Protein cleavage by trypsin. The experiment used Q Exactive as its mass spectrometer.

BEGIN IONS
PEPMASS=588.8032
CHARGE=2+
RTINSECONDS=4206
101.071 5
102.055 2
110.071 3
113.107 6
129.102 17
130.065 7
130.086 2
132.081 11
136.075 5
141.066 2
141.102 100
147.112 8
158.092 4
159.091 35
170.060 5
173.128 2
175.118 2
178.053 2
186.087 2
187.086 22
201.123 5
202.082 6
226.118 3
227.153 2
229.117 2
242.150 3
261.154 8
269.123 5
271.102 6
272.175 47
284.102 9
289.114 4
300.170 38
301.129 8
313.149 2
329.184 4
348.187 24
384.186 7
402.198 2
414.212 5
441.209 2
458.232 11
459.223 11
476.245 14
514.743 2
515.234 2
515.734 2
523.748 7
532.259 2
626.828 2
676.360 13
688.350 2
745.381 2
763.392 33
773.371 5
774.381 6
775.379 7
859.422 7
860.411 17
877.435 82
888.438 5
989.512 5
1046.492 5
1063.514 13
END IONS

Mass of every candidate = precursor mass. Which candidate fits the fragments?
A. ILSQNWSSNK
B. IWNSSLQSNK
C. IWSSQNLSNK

B, peptide IWNSSLQSNK.

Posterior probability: 99%
Annotated peaks: 877.435 (y8); 272.175 (a2); 300.170 (b2); 159.091 (W immonium); 763.392 (y7); 348.187 (y3); 129.102 (y1-H2O); 860.411 (y8-NH3); 476.245 (y4); 676.360 (y6); 1063.514 (y9); 458.232 (y4-H2O); 459.223 (y4-NH3); 261.154 (y2); 147.112 (y1); 301.129 (internal WN); 523.748 (y9-NH3^2+); 859.422 (y8-H2O); 271.102 (internal NSS-H2O); 202.082 (internal NS); 414.212 (b3); 201.123 (internal SL); 101.071 (Q immonium); 1046.492 (y9-NH3); 329.184 (internal SLQ); 289.114 (internal NSS); 242.150 (internal LQ); 402.198 (internal NSSL); 532.259 (y9^2+); 130.086 (y1-NH3); 745.381 (y7-H2O); 173.128 (internal SL-CO)